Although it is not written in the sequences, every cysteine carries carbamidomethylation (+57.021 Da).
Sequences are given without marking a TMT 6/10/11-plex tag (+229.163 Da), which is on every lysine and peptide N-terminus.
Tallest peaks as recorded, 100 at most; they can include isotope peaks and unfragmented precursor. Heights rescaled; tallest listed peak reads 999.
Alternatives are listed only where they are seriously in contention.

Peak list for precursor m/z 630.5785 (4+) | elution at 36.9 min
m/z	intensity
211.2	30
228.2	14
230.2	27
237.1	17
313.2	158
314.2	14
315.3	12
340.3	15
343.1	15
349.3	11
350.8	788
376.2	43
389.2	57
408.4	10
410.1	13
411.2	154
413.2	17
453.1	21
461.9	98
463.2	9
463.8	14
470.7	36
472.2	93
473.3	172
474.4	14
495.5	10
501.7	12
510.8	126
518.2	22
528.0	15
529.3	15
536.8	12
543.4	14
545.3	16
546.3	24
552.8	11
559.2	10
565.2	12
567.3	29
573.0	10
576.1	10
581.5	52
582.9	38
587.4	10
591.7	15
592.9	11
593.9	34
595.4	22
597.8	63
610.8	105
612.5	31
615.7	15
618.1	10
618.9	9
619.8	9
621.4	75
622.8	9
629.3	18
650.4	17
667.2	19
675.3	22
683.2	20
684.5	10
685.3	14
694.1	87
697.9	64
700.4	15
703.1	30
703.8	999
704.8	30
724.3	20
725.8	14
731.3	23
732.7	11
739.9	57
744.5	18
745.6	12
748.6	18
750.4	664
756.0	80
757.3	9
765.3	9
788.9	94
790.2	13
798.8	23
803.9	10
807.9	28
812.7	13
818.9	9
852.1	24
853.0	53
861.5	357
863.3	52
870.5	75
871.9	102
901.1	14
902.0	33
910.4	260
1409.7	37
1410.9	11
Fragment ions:
y4++ 350.8
y1 376.2
b4++ 389.2
b1 411.2
b6-H3PO4++ 461.9
y6++ 472.2
y2 473.3
y2 13C 474.4
b6++ 510.8
b7-H3PO4++ 518.2
b7++ 567.3
b8-H3PO4++ 582.9
y8++ 593.9
y3-NH3 612.5
b3 621.4
b10-H3PO4++ 675.3
y10++ 694.1
y16+++ 703.8
b11-H3PO4++ 739.9
y11++ 750.4
b11++ 788.9
y12++ 807.9
b12++ 853.0
b13-H3PO4++ 861.5
y13++ 871.9
b13++ 910.4
Rank 1: T(ph)PLRQDLEANEQDARPK (confident, 99%)
Modifications: phosphorylation on T1
Mass error: -3.9 ppm
Share of listed intensity explained: 73%
Protein match: Isoform 3 of Ligand-dependent corepressor (LCOR, Q96JN0-3)
Observed mass: 2518.285 Da

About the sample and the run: Sample organism: Homo sapiens. Conditions of this sample: strain: HEK293T; material: cells; extract: phosphopeptide enrichment (Fe-NTA); fraction: 4. The sample was digested using trypsin. Which instrument and fragmentation? Orbitrap Fusion Lumos and CID. Fragment tolerance: 0.5 m/z.